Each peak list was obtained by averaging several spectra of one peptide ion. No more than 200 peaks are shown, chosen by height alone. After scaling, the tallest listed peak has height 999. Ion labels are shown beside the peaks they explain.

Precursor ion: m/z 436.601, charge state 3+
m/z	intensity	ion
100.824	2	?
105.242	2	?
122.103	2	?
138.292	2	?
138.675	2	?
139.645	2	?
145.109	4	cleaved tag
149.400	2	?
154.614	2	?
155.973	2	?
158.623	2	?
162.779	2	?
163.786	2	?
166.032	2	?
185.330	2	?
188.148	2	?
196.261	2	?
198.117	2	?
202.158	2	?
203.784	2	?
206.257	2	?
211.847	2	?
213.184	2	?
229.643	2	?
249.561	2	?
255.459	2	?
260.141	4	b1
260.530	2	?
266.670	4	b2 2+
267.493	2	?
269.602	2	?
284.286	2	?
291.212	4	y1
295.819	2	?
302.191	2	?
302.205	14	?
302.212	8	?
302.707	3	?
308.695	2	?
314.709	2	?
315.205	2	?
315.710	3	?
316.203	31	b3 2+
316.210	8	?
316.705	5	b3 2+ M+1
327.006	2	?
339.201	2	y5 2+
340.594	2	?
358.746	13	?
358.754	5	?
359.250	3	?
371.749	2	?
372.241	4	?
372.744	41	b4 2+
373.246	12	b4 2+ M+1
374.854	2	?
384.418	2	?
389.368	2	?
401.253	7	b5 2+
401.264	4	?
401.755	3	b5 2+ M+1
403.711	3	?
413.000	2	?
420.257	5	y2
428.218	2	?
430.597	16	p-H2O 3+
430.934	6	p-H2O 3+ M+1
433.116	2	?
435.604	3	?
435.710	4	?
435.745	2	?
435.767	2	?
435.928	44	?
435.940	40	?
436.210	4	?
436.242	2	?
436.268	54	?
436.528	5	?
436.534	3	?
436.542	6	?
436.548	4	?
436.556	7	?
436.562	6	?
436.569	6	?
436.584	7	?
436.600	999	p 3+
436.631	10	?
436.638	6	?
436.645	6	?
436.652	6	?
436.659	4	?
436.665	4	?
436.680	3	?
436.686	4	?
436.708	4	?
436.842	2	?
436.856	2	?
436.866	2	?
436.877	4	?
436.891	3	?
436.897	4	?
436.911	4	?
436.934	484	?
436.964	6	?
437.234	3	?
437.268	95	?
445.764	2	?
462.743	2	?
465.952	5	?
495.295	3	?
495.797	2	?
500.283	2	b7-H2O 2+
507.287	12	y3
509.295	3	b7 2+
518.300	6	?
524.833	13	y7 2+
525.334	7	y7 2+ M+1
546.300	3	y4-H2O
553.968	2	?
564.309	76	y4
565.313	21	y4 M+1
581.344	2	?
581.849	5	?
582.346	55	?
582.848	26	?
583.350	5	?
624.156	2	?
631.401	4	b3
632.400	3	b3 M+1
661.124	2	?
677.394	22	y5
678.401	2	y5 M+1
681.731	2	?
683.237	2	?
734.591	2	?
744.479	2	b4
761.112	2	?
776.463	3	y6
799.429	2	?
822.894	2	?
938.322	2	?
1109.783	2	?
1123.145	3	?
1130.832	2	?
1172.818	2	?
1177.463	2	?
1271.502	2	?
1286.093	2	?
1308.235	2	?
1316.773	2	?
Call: (itraq4)-DK(itraq4)VIGSEK(itraq4)
Probability correct: 0.99
Chemical formula: C49[13C]9H102N13[15N]3O17 | Calculated mass: 1306.7822 Da | Share of listed intensity explained: 53% | Order taken from the database: none

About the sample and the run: The sample was taken from Plasmodium falciparum. MS2 fragmentation method: HCD.